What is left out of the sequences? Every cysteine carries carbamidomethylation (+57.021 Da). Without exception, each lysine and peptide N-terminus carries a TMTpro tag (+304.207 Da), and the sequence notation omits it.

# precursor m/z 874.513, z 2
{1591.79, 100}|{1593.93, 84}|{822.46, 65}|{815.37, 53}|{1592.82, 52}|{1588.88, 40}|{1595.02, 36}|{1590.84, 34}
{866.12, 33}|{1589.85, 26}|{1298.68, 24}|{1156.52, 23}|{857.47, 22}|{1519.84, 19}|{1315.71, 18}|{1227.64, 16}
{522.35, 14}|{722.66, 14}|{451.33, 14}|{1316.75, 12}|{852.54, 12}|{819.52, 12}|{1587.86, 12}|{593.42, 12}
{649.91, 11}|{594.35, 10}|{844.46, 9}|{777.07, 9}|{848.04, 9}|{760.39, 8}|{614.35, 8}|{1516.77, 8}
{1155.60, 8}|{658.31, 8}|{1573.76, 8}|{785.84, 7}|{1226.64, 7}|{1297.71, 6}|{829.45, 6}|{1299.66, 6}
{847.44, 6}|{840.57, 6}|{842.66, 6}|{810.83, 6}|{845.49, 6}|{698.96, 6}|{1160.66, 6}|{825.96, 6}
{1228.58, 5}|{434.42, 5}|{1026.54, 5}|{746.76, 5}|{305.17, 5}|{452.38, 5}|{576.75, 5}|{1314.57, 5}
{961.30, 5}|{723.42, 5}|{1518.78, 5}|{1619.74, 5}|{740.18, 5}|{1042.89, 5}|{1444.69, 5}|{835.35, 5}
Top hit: EKCEAAK (0.90)
Modified residues: only the fixed ones
Elemental formula: C57[13C]21H133N13[15N]6O22S
Theoretical neutral mass: 1747.0120 Da
Bonds covered: 4 of 6
Protein: Vigilin (HDLBP, Q00341)
Residues: 958-964
Measured neutral mass: 1747.011 Da
Assignments:
y1 +K 451.33
y2 +A 522.35
y3 +A 593.42
b3 +EKC 1026.54
b4 +E 1155.60
b5 +A 1226.64
y1 iso1 452.38

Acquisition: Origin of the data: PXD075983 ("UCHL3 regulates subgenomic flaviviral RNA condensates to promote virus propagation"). The sample was taken from Homo sapiens. Sample conditions: strain: HEK293; material: streptavidin pulldown of cell lysate; extract: biotinylated proteins (BASU proximity labelling, streptavidin enrichment); mixed conditions: ZIKV sfRNA-BoxB or control RNA motif, Zika virus or mock infection. Proteins were proteolysed with trypsin. Fragmentation by CID; spectra measured on Q Exactive HF. Fragments were measured at unit resolution, so match them within 0.5 m/z.